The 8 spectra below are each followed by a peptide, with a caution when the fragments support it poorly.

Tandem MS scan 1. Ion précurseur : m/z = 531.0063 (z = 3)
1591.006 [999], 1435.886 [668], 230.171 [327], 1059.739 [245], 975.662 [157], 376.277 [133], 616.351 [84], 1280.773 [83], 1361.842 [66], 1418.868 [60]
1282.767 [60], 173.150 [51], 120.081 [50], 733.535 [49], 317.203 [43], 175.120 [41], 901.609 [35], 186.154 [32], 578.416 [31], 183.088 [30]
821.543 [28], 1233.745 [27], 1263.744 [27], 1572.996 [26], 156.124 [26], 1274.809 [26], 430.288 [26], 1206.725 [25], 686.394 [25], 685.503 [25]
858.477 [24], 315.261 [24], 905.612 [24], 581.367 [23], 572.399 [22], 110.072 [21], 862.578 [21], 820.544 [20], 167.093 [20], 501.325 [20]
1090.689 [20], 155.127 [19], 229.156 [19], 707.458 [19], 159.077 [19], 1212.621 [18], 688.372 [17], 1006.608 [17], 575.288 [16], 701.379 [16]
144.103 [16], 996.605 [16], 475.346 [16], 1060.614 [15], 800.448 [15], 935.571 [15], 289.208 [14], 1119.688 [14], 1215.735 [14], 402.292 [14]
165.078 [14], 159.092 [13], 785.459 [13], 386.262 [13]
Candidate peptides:
1) [TMT6plex]-SLADIEK[TMT6plex]K[TMT6plex] (confidence 99%)
Elemental formula: C63[13C]12H130N13[15N]3O20
Fragment ions: cleaved tag 230.17, a1+ 289.21, b1+ 317.20, y1+ 376.28, a2+ 402.29, b2+ 430.29, b3+ 501.33, y6++ 581.37, b4+ 616.35, y2+ 733.54, b6+ 858.48, y3+ 862.58, y4+ 975.66, y5+ 1090.69, b7+ 1215.74, y7+ 1274.81, prec+ 1591.01

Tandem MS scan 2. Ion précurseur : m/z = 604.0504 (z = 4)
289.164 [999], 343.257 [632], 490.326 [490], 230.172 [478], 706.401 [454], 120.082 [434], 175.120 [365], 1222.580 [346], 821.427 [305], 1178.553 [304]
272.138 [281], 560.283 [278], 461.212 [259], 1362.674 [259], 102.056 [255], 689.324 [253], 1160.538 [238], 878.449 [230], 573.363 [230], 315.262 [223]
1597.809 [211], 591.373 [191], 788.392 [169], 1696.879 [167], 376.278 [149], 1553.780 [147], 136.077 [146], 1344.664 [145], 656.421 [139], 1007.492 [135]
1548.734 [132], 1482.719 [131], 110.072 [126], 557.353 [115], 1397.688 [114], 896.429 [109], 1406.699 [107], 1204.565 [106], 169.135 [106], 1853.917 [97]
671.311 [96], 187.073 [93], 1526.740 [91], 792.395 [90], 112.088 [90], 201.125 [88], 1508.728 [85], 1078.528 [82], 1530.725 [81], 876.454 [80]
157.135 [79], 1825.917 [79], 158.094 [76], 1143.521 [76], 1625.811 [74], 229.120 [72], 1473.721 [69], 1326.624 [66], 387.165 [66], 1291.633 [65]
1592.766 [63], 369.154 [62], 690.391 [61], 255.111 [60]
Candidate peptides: none found

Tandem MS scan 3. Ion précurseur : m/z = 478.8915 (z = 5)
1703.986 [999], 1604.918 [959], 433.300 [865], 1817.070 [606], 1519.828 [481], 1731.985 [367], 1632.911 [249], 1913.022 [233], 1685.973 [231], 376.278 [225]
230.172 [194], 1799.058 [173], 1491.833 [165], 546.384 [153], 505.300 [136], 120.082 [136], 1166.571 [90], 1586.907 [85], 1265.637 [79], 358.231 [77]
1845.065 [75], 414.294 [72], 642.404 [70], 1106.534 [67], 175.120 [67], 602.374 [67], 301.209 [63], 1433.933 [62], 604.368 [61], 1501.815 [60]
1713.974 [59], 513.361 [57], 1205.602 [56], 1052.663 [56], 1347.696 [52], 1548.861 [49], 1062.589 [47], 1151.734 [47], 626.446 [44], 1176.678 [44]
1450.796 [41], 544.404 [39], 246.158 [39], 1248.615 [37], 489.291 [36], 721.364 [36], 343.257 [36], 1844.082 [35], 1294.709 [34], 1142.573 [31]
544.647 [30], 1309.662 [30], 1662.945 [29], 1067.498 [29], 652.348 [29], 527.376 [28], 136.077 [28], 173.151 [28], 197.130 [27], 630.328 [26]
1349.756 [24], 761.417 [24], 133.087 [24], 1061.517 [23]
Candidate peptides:
1) [TMT6plex]-ALIDK[TMT6plex]EQPQLVILGK[TMT6plex] and a calcium ion in place of two protons (+37.947 Da), position not fixed by the fragments (confidence 90%)
Fragment ions: cleaved tag 230.17, b1+ 301.21, y1+ 376.28, b2+ 414.29, y2+ 433.30, b3+ 527.38, y3+ 546.38, b4+ 642.40, b7+ 1294.71, a9+ 1491.83, b9-H2O+ 1501.82, b9+ 1519.83, a10+ 1604.92, b10+ 1632.91, a11+ 1703.99, b11-H2O+ 1713.97, b11+ 1731.99, a12+ 1817.07, b12+ 1845.07

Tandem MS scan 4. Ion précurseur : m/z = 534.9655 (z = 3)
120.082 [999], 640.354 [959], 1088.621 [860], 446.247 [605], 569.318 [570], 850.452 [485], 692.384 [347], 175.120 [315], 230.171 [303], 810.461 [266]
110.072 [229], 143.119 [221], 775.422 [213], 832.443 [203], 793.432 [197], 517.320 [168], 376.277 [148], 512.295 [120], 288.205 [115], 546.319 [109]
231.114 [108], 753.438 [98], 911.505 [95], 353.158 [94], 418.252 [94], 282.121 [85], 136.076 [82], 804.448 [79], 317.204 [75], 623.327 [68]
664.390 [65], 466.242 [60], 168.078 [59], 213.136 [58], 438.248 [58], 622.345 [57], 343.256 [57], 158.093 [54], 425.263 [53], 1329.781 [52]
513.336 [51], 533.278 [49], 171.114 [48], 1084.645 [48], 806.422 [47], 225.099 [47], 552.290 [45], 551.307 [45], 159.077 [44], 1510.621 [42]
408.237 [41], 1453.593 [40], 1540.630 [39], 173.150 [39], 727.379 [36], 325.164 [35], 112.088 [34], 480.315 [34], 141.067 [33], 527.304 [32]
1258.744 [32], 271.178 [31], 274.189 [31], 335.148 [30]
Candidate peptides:
1) [TMT6plex]-SEVFTGIAGSHIR (confidence 99%)
Elemental formula: C68[13C]4H116N19[15N]O21
Fragment ions: Imm-H 110.07, Imm-R-NH3 112.09, Imm-F 120.08, internal-TG-H2O 141.07, internal-GI-CO 143.12, y1-NH3+ 158.09, internal-TG 159.08, internal-GI 171.11, y1+ 175.12, y3++ 213.14, internal-SH 225.10, cleaved tag 230.17, y2-NH3+ 271.18, internal-GSH 282.12, y2+ 288.21, b1+ 317.20, internal-AGSH 353.16, y3-NH3+ 408.24, a2+ 418.25, y3+ 425.26, b2+ 446.25, y4+ 512.30, a3+ 517.32, b3-H2O+ 527.30, y5-H2O+ 551.31, y5-NH3+ 552.29, y5+ 569.32, y6-H2O+ 622.35, y6-NH3+ 623.33, y6+ 640.35, a4+ 664.39, b4+ 692.38, y7+ 753.44, b5-H2O+ 775.42, b5+ 793.43, y8+ 810.46, b6-H2O+ 832.44, b6+ 850.45, y9+ 911.51

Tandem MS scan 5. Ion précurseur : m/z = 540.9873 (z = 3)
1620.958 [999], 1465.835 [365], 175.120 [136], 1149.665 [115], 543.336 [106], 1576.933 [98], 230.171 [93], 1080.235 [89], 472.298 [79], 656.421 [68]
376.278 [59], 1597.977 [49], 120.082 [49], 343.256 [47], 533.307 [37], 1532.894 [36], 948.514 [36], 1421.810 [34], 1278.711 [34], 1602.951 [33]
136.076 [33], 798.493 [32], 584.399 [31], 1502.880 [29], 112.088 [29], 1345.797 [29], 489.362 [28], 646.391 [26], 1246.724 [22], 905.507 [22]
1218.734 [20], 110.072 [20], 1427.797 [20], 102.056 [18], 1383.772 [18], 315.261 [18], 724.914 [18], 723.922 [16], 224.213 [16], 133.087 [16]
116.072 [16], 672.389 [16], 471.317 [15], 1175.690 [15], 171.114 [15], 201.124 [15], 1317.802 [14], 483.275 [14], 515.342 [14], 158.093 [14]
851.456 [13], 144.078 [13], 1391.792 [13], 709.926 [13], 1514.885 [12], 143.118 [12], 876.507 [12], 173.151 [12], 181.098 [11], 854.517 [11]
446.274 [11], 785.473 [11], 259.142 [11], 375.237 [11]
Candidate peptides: no confident match

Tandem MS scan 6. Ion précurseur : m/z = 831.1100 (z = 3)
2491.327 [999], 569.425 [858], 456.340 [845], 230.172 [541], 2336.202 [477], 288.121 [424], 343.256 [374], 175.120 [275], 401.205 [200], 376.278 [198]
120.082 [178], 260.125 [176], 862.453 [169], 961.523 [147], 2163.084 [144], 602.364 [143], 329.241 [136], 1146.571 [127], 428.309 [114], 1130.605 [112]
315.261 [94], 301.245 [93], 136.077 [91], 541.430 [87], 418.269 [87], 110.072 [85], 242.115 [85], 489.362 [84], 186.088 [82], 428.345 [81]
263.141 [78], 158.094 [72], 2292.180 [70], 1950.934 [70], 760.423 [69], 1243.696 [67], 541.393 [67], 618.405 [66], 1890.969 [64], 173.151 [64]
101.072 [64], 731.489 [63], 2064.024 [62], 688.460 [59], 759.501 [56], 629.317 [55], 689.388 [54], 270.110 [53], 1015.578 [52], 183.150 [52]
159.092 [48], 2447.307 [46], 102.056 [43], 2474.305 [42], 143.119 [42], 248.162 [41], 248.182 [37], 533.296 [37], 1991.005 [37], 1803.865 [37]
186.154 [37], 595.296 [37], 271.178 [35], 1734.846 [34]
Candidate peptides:
1) [TMT6plex]-VVIFAAGTGNPFFTTDTAAALR with a sodium ion in place of a proton (+21.982 Da); the site is not settled (confidence 40%)
Fragment ions: Imm-F 120.08, y1-NH3+ 158.09, y1+ 175.12, cleaved tag 230.17, y2-NH3+ 271.18, a1+ 301.25, b1+ 329.24, b2+ 428.31, b3+ 541.39, y6+ 602.36, b4+ 688.46, b5+ 759.50, y18+ 1803.87, y19+ 1950.93, b17+ 1991.01, y20+ 2064.02, y21+ 2163.08, prec+ 2491.33

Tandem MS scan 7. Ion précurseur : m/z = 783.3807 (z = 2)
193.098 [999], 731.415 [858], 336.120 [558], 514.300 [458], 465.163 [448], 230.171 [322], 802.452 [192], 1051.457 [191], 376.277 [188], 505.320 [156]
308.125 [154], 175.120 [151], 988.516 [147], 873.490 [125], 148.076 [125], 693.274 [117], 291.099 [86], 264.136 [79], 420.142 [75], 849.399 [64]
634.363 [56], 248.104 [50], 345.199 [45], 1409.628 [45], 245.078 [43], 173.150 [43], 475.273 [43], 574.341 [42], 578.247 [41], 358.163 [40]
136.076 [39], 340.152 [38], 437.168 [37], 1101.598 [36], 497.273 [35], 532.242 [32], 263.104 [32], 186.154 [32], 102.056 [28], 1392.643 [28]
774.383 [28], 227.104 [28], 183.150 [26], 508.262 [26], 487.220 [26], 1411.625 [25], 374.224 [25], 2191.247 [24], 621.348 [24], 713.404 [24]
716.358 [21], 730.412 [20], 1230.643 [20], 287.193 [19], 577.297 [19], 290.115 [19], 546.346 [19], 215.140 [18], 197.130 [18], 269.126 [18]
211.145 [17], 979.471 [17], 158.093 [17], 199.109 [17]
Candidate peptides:
1) [TMT6plex]-GSTVC[Carbamidomethyl]DSDPLER with an M+1 precursor (confidence 99%)
Elemental formula: C60[13C]4H106N17[15N]O25S
Fragment ions: Imm-E 102.06, y1-NH3+ 158.09, y1+ 175.12, cleaved tag 230.17, b1+ 287.19, b2+ 374.22, b3+ 475.27, y4-NH3+ 497.27, y4+ 514.30, a4+ 546.35, b4+ 574.34, y6+ 716.36, b6+ 849.40, b8+ 1051.46

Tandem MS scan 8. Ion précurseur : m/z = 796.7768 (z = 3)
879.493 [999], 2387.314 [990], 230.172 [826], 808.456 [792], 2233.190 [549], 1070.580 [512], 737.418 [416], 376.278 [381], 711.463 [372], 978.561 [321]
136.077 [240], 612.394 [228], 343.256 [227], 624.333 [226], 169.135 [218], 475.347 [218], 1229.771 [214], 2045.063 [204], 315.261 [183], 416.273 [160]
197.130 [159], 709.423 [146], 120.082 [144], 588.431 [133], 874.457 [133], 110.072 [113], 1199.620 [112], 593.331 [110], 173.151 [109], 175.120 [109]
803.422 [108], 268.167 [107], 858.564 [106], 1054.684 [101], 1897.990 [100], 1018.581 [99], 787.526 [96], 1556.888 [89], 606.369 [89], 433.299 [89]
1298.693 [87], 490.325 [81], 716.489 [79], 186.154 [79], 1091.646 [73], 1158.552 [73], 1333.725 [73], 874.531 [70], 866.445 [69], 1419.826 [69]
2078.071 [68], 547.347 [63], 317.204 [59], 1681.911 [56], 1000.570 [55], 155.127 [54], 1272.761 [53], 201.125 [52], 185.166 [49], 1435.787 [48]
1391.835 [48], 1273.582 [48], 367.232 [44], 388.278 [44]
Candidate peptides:
1) [TMT6plex]-IFGPIK[TMT6plex]DYEC[Carbamidomethyl]LC[Carbamidomethyl]GK[TMT6plex] with an M+1 precursor (confidence 99%)
Elemental formula: C100[13C]12H178N21[15N]3O28S2
Fragment ions: Imm-F 120.08, Imm-Y 136.08, cleaved tag 230.17, internal-GPI 268.17, a1+ 315.26, b1+ 343.26, y1+ 376.28, y2-NH3+ 416.27, y2+ 433.30, b2+ 490.33, b3+ 547.35, y3+ 593.33, y5+ 866.45, y7+ 1158.55, b7+ 1229.77, y8+ 1273.58, b10+ 1681.91, y12+ 1897.99, y13+ 2045.06, prec+ 2387.31

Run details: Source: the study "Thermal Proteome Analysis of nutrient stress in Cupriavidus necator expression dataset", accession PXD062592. Sample source (organism): Cupriavidus necator H16. The protease used was trypsin. Spectra from Q Exactive. Where isotope peaks gave a fragment's charge, it was converted to its singly charged m/z.